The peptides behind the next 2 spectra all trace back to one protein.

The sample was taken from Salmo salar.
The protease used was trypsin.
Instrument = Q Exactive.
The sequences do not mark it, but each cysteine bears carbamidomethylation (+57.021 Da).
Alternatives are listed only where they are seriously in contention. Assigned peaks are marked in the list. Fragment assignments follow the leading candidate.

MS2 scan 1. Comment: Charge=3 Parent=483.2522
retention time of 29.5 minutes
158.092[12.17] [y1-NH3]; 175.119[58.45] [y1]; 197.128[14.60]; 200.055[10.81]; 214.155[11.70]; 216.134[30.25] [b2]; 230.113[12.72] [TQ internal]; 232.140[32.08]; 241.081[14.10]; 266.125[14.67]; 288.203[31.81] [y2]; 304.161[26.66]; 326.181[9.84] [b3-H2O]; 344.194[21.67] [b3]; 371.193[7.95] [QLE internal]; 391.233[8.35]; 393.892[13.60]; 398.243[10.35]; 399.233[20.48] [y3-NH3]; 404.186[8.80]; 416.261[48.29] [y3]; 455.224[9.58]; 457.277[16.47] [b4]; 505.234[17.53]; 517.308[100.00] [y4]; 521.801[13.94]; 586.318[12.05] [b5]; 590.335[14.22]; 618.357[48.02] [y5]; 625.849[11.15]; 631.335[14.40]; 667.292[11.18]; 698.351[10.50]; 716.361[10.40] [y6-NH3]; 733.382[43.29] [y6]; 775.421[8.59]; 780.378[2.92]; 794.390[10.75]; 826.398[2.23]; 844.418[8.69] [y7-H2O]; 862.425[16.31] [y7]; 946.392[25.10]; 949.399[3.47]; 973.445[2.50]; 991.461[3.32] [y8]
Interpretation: SKQLEEN[+0.9840]TTQLR 99%

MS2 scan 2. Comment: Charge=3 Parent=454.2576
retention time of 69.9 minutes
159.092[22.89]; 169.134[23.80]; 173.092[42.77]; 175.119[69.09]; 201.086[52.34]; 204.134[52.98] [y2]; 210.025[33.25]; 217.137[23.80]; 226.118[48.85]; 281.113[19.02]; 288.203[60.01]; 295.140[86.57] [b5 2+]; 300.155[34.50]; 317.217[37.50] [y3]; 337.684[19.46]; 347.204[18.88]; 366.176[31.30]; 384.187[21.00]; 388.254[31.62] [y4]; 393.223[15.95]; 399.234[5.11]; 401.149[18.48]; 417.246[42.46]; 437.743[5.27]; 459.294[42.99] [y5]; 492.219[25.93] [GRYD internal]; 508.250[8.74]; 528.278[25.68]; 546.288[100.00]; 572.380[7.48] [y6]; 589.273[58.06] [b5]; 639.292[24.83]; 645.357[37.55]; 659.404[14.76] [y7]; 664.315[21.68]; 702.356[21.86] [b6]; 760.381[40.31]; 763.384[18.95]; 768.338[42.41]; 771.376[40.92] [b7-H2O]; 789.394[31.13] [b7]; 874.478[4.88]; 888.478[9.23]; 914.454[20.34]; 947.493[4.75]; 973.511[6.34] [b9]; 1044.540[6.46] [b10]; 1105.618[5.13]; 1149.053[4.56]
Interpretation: PGRYDLSLAALGK 99%

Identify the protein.
Leucine-rich repeat-containing protein DDB_G0290503 isoform X1 (LOC106569441, A0ABM3CUI0).